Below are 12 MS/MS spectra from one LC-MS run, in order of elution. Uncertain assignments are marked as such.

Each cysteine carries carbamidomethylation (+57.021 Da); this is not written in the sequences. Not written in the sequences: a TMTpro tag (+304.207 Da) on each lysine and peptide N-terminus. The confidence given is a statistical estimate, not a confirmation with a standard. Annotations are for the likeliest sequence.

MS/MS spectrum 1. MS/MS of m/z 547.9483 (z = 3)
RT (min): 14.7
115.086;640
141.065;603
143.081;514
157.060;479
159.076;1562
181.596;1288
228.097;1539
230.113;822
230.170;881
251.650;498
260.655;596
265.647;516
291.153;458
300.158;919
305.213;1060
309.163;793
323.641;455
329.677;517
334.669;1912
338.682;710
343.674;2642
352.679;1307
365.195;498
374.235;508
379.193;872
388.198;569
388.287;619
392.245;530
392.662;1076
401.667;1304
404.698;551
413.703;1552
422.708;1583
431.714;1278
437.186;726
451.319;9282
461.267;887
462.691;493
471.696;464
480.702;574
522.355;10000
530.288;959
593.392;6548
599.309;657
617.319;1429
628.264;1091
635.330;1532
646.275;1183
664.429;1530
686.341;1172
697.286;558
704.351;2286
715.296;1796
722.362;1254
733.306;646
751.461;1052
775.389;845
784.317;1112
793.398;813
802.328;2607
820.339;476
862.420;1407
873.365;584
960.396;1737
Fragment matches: internal AA-CO at 115.086, internal SA-H2O at 141.065, internal AA at 143.081, internal SA at 159.076, internal ASA at 230.113, tag ion at 305.213, b1 at 392.245, y1 at 451.319, b2-H3PO4 at 461.267, y2 at 522.355, y3 at 593.392, b3-H2O at 628.264, b4-H3PO4 at 635.330, b3 at 646.275, y4 at 664.429, b4-H2O at 715.296, b5-H3PO4 at 722.362, b4 at 733.306, y5 at 751.461, b6-H3PO4 at 793.398, b5-H2O at 802.328, b5 at 820.339, b6-H2O at 873.365, b7-H2O at 960.396
Possible sequences:
1) SS[Phospho]SSSASAAAK (likely, 80%)
2) S[Phospho]SSSSASAAAK (unlikely, 15%)
These differ only in where the modification sits.
Measured neutral mass: 1640.823 Da

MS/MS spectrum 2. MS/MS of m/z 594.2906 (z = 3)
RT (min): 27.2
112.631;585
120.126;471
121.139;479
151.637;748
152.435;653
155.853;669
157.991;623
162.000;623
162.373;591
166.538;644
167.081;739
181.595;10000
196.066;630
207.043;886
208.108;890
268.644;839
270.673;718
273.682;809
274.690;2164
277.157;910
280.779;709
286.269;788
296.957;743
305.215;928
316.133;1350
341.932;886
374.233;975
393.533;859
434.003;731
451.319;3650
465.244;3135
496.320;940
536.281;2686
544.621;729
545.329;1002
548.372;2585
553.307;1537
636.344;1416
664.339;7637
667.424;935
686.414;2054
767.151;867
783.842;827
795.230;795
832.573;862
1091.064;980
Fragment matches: y2 2+ at 274.690, tag ion at 305.215, internal PMS at 316.133, y1 at 451.319, b1 at 465.244, b2 at 536.281, y2 at 548.372, a3 at 636.344, b3 at 664.339
Possible sequences:
1) CAQPMSSS[Phospho]PK (possible, 60%)
2) CAQPMS[Phospho]SSPK (unlikely, 20%)
3) CAQPMSS[Phospho]SPK (unlikely, 20%)
These differ only in where the modification sits.
Measured neutral mass: 1779.850 Da

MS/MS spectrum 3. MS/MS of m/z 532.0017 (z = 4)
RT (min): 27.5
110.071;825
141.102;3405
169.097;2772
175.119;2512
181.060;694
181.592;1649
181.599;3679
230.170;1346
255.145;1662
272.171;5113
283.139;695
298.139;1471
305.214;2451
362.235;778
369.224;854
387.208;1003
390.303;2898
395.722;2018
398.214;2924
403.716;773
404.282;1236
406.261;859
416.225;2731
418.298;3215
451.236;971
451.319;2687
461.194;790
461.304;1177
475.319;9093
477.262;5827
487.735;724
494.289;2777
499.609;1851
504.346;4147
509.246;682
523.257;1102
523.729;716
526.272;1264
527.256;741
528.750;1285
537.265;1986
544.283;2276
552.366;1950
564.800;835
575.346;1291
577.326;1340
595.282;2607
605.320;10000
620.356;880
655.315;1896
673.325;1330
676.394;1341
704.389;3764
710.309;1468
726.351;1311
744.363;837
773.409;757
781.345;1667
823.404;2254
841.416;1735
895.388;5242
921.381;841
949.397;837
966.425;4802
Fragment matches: y1 at 175.119, y2-NH3 at 255.145, y2 at 272.171, internal PAE at 298.139, tag ion at 305.214, b1 at 362.235, y4-H2O at 398.214, y4 at 416.225, b2 at 477.262, y5-H2O at 526.272, y5-NH3 at 527.256, y5 at 544.283, a3 at 577.326, b3 at 605.320, y6-H2O at 655.315, y6 at 673.325, a4 at 676.394, b4 at 704.389, y7-H2O at 726.351, y7 at 744.363, b5-H3PO4 at 773.409, y8-H2O at 823.404, y8 at 841.416
Possible sequences:
1) GDQVS[Phospho]QN[Deamidated]GLPAEQGSPR (probable, 90%)
Precursor error: -1.5 ppm; Measured neutral mass: 2123.978 Da; Residues whose order the peaks leave open: S5-L9, G14-S15

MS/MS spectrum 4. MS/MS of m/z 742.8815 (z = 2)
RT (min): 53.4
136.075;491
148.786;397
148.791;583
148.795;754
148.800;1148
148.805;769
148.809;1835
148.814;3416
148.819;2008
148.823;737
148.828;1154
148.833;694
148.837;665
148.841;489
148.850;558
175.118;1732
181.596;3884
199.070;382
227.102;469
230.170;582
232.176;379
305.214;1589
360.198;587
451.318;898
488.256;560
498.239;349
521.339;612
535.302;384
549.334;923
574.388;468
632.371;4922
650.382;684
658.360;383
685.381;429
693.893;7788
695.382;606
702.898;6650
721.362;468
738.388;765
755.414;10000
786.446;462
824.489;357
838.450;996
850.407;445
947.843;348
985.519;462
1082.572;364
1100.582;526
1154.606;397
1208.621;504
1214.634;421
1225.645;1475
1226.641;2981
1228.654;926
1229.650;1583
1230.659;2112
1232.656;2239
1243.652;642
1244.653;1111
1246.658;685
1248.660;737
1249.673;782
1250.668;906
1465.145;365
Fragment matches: y1 at 175.118, tag ion at 305.214, y3 at 360.198, y4 at 488.256, a2 at 521.339, b2 at 549.334, b3-H3PO4 at 632.371, y6 at 658.360, precursor-H3PO4 2+ at 693.893, y7-NH3 at 738.388, y7 at 755.414, b5-H3PO4 at 786.446, y8-H3PO4 at 838.450, y9-H3PO4 at 985.519
Possible sequences:
1) PFT[Phospho]PGLQGQR (confident, 99%)
Precursor error: -1.7 ppm; Measured neutral mass: 1483.748 Da; Residues whose order the peaks leave open: P1-F2, G5-L6, G8-Q9

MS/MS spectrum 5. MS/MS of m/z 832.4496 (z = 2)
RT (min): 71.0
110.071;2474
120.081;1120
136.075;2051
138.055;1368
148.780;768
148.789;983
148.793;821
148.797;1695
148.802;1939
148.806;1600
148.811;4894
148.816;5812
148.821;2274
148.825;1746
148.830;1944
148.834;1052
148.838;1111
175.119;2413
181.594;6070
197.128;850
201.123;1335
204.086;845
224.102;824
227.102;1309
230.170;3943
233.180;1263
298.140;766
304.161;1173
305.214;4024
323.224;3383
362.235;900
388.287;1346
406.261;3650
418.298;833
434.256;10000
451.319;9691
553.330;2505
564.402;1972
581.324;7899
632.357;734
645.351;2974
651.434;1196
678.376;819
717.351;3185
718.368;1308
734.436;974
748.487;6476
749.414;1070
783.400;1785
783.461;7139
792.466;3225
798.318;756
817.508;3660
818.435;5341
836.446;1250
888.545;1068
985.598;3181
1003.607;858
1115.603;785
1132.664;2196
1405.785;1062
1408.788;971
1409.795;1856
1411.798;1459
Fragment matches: Imm-F at 120.081, internal SI at 201.123, tag ion at 305.214, a1 at 406.261, b1 at 434.256, y1 at 451.319, a2 at 553.330, y2 at 564.402, b2 at 581.324, y3 at 651.434, b3 at 678.376, y4 at 748.487, b4 at 749.414, precursor-H3PO4 2+ at 783.461, y5-H3PO4 at 817.508, b5-H3PO4 at 818.435, y6-H3PO4 at 888.545, y7-H3PO4 at 985.598, b8-H3PO4 at 1115.603, y8-H3PO4 at 1132.664
Possible sequences:
1) EFPAS[Phospho]PSIK (confident, 99%)
Precursor error: -2.0 ppm; Measured neutral mass: 1662.885 Da; Residues whose order the peaks leave open: none

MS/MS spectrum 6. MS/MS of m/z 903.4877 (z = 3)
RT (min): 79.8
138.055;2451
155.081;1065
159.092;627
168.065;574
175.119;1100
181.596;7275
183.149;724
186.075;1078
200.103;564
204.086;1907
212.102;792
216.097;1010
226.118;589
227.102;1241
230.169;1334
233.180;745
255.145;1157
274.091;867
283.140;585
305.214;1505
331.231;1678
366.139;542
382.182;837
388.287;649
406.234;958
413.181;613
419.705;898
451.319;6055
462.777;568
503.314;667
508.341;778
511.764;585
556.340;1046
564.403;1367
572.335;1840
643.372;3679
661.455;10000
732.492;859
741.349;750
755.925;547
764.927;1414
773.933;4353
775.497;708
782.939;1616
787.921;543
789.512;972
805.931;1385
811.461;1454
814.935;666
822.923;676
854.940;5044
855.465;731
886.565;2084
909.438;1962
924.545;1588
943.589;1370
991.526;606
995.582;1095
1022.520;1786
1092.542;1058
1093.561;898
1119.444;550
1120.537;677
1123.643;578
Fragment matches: internal GP at 155.081, internal AQ at 200.103, internal GPG at 212.102, internal QS at 216.097, internal PGA at 226.118, internal GPGA at 283.140, tag ion at 305.214, y3 2+ at 331.231, y1 at 451.319, b2 at 503.314, y2 at 564.403, b3-H3PO4 at 572.335, b4-H3PO4 at 643.372, y3 at 661.455, y4 at 732.492, b4 at 741.349, y5 at 789.512, b6-H3PO4 at 811.461, y6 at 886.565, b6 at 909.438, b7-H3PO4 at 924.545, y7 at 943.589, b8-H3PO4 at 995.582, b7 at 1022.520, b8 at 1093.561, b9-H3PO4 at 1123.643
Possible sequences:
1) PTS[Phospho]APAIAQSQVTEGPGAPIK (probable, 95%)
Precursor error: -1.1 ppm; Measured neutral mass: 2707.441 Da; Residues whose order the peaks leave open: P1-T2, S3-A4, P5-A6, Q9-E14

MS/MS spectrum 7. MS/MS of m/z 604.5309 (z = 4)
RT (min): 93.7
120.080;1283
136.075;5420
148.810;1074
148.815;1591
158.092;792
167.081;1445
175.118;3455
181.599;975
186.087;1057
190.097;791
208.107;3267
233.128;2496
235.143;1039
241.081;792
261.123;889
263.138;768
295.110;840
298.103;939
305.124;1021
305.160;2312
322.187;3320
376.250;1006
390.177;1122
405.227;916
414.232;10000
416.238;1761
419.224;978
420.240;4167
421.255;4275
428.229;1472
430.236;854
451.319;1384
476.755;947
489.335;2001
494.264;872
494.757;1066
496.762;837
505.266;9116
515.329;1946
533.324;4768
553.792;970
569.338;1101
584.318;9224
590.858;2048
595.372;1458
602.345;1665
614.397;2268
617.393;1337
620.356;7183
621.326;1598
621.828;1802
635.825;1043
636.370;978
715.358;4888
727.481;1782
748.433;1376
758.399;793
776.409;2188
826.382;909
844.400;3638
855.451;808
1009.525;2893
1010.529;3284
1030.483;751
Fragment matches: Imm-F at 120.080, Imm-Y at 136.075, y1-NH3 at 158.092, y1 at 175.118, internal GQ at 186.087, internal PY-CO at 233.128, internal YV-CO at 235.143, internal PY at 261.123, internal YV at 263.138, internal MY at 295.110, y2-NH3 at 305.160, y2 at 322.187, b1 at 420.240, y3 at 421.255, b2 at 533.324, y4 at 584.318, b3-H2O at 602.345, b3 at 620.356, y5 at 715.358, b5-H3PO4 at 776.409, y6-H2O at 826.382, y6 at 844.400
Possible sequences:
1) DLSSS[Phospho]PPGPYGQEMYVFR via the M+1 peak (likely, 70%)
2) DLSS[Phospho]SPPGPYGQEMYVFR via the M+1 peak (unlikely, 25%)
These differ only in where the modification sits.
Measured neutral mass: 2414.094 Da (M+1 peak)

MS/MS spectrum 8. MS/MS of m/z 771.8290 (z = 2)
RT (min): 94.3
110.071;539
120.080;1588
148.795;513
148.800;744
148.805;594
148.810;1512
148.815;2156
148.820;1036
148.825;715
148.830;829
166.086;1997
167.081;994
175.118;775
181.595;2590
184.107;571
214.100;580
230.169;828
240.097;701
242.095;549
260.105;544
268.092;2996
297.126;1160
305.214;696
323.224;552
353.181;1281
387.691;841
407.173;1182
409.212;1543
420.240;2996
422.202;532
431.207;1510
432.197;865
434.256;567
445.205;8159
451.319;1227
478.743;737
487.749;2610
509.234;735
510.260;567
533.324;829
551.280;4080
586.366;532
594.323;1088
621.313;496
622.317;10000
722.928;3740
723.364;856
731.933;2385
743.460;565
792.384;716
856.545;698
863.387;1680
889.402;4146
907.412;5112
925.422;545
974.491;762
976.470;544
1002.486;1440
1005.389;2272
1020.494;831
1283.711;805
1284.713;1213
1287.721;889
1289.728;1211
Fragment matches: Imm-F at 120.080, y1 at 166.086, y2 at 297.126, tag ion at 305.214, y3-H2O at 407.173, b1 at 420.240, b2 at 551.280, a3 at 594.323, b3 at 622.317, b4 at 723.364, b5-H3PO4 at 792.384, b6-H3PO4 at 907.412, b6 at 1005.389, b7-H3PO4 at 1020.494
Possible sequences:
1) DMATS[Phospho]DIQMF (probable, 95%)
Precursor error: -2.2 ppm; Measured neutral mass: 1541.643 Da; Residues whose order the peaks leave open: S5-D6, I7-Q8

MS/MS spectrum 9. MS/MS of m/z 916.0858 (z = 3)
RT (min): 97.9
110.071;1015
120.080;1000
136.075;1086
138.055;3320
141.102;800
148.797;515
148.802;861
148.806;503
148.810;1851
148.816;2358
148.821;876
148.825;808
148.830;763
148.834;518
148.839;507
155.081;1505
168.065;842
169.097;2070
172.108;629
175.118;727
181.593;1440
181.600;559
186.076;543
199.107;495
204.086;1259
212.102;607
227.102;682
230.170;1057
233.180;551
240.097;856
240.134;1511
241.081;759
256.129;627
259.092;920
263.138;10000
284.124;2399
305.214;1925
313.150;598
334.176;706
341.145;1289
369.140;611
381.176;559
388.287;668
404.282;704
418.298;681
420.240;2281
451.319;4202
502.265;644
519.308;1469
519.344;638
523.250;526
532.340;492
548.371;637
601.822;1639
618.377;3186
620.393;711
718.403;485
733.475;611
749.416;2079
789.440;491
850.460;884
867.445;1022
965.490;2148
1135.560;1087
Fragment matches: Imm-F at 120.080, internal GPG at 212.102, internal PAA at 240.134, y2 at 263.138, internal PGE at 284.124, tag ion at 305.214, y3 at 334.176, internal GPGE at 341.145, internal PGEP at 381.176, b1 at 420.240, y5 at 502.265, b2 at 519.308, internal PGEPAA at 523.250, b3 at 618.377, b4 at 749.416, b5 at 850.460, b6 at 965.490, b8-H3PO4 at 1135.560
Possible sequences:
1) DVVMTDTS[Phospho]ITEEQAGPGEPAAPF (unlikely, 35%)
2) DVVMTDT[Phospho]SITEEQAGPGEPAAPF (unlikely, 35%)
3) DVVMTDTSIT[Phospho]EEQAGPGEPAAPF (unlikely, 15%)
These differ only in where the modification sits.
Measured neutral mass: 2745.236 Da

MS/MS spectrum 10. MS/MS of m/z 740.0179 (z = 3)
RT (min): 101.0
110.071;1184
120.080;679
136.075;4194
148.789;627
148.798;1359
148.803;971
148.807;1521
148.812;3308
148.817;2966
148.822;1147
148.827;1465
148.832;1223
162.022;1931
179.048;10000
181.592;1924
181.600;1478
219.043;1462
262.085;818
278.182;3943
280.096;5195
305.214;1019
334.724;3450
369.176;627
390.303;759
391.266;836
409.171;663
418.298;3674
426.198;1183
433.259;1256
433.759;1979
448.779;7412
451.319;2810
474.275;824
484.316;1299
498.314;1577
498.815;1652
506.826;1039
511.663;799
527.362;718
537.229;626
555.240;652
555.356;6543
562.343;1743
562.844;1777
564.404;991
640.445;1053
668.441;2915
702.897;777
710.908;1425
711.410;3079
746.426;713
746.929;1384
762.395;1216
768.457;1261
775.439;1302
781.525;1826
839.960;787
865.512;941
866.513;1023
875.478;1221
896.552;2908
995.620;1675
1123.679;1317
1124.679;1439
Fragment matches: Imm-H at 110.071, Imm-Y at 136.075, y1 at 179.048, y2-H2O at 262.085, b2 2+ at 278.182, y2 at 280.096, tag ion at 305.214, b3 2+ at 334.724, a1 at 390.303, b4 2+ at 391.266, b1 at 418.298, b5 2+ at 448.779, b6 2+ at 498.314, b6 2+ isotope at 498.815, a2 at 527.362, b2 at 555.356, b7 2+ at 562.343, b7 2+ isotope at 562.844, a3 at 640.445, b3 at 668.441, b10-H3PO4 2+ at 710.908, b11-H3PO4 2+ at 746.426, b4 at 781.525, b5 at 896.552, b6 at 995.620, b7 at 1123.679, b7 isotope at 1124.679
Possible sequences:
1) LHIIDVQLS[Phospho]DAGEYTC (confident, 99%)
Precursor error: -1.4 ppm; Measured neutral mass: 2217.032 Da; Residues whose order the peaks leave open: L8-Y14

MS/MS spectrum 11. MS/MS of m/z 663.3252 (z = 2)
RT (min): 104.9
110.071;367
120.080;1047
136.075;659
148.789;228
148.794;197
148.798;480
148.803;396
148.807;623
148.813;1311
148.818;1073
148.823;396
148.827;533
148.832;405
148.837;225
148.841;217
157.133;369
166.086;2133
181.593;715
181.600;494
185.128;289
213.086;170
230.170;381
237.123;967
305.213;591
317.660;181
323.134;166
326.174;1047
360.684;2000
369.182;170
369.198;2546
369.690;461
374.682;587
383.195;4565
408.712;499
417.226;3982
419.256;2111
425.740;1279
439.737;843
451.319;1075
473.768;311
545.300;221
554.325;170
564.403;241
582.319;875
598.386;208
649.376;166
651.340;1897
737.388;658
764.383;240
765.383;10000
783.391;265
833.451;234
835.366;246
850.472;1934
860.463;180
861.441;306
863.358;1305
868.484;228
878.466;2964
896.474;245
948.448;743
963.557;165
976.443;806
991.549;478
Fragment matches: Imm-F at 120.080, Imm-Y at 136.075, internal LA-CO at 157.133, y1 at 166.086, internal LA at 185.128, y2 at 237.123, tag ion at 305.213, b1 at 419.256, a2 at 554.325, b2 at 582.319, b3-H3PO4 at 651.340, b4-H3PO4 at 765.383, a4 at 835.366, b4 at 863.358, b5-H3PO4 at 878.466, a5 at 948.448, b5 at 976.443, b6-H3PO4 at 991.549
Possible sequences:
1) NYS[Phospho]NLLAF (confident, 99%)
Precursor error: -2.3 ppm; Measured neutral mass: 1324.636 Da; Residues whose order the peaks leave open: S3-N4

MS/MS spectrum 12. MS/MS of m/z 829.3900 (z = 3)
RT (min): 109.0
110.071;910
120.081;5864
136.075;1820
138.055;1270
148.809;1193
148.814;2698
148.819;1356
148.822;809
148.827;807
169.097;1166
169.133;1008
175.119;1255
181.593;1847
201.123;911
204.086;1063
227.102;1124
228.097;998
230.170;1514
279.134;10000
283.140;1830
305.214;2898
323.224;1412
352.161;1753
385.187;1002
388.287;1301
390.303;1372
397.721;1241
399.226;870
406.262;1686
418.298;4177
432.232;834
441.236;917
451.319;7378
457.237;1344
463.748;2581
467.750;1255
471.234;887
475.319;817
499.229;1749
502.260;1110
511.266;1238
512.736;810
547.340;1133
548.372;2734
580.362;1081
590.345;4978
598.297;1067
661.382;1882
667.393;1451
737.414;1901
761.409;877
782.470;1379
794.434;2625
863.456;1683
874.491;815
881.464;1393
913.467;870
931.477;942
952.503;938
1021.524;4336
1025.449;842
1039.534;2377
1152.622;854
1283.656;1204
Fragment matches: Imm-F at 120.081, Imm-Y at 136.075, internal AP at 169.097, internal SI at 201.123, y2 at 279.134, internal PAN at 283.140, tag ion at 305.214, a1 at 390.303, b1 at 418.298, b2 at 475.319, b3 at 590.345, b4 at 737.414, b5 at 794.434, b6-H2O at 863.456, b6 at 881.464, b7 at 952.503, b8-H2O at 1021.524, b8 at 1039.534, b9 at 1152.622, b10 at 1283.656
Possible sequences:
1) LGDFGSASIMAPANSFVGT[Phospho]PY (possible, 50%)
2) LGDFGSASIMAPANS[Phospho]FVGTPY (possible, 45%)
These differ only in where the modification sits.
Measured neutral mass: 2485.148 Da

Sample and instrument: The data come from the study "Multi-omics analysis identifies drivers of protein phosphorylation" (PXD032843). The sample originates from Mus musculus. Conditions of this sample: strain: Collaborative Cross strains (mixed in multiplex); material: heart; treatment: fasted 6 hours; extract: Fe-NTA phosphopeptide enrichment; multiplexed samples: male and female mice of 58 Collaborative Cross strains plus pooled reference. Enzymatic digestion was performed using trypsin. Acquired with HCD fragmentation.